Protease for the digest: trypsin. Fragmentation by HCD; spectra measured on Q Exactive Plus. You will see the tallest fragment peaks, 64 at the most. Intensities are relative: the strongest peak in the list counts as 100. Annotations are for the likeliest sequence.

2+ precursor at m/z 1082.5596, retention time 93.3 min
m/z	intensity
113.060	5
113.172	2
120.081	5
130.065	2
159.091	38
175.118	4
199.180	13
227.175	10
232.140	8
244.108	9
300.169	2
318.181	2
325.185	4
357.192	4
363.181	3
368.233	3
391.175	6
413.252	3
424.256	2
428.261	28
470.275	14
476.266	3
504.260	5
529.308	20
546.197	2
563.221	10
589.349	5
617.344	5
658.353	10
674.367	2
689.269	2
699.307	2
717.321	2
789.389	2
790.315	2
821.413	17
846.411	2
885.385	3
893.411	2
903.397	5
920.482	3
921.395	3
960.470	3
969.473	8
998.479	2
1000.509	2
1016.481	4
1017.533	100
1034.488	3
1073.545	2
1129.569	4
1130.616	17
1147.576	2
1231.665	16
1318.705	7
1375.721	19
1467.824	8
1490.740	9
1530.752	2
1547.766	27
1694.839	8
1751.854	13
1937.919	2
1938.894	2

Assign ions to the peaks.
ion	m/z
y1 +R	175.12
y2 +G	232.14
y4 +PV	428.26
y5 +T	529.31
y6 +E	658.35
y7 +Y	821.41
y8 +V	920.48
y9 +P	1017.53
y10 +L	1130.62
y11 +T	1231.67
y12 +S	1318.71
y13 +G	1375.72
y14 +D	1490.74
y15 +G	1547.77
y16 +F	1694.84
y17 +G	1751.85
y18 +W	1937.92
y18 2+	969.47
b2 +LI	227.18
b3 +W	413.25
b4 +G	470.28
b5 +F	617.34
b6 +G	674.37
b7 +D	789.39
b8 +G	846.41
b10 +ST	1034.49
b11 +L	1147.58
y9-NH3	1000.51
y15-NH3	1530.75
y18-H2O 2+	960.47
b10-H2O	1016.48
b11-H2O	1129.57
a2	199.18
a5	589.35
p-H2O 2+	1073.55
internal-WG	244.11
internal-IW	300.17
internal-IWG	357.19
internal-WGF	391.18
internal-IWGF	504.26
F immonium	120.08
W immonium	159.09

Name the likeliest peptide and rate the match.
#1 LIWGFGDGSTLPVYETPVGR, probability 0.99

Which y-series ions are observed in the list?
y1, y2, y4, y5, y6, y7, y8, y9, y10, y11, y12, y13, y14, y15, y16, y17 and y18.

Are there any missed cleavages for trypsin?
None were missed.

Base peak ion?
The annotation at m/z 1017.533 is y9, which stands for the last 9 residues (PVYETPVGR), charge 1+.

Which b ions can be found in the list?
b2, b3, b4, b5, b6, b7, b8, b10 and b11.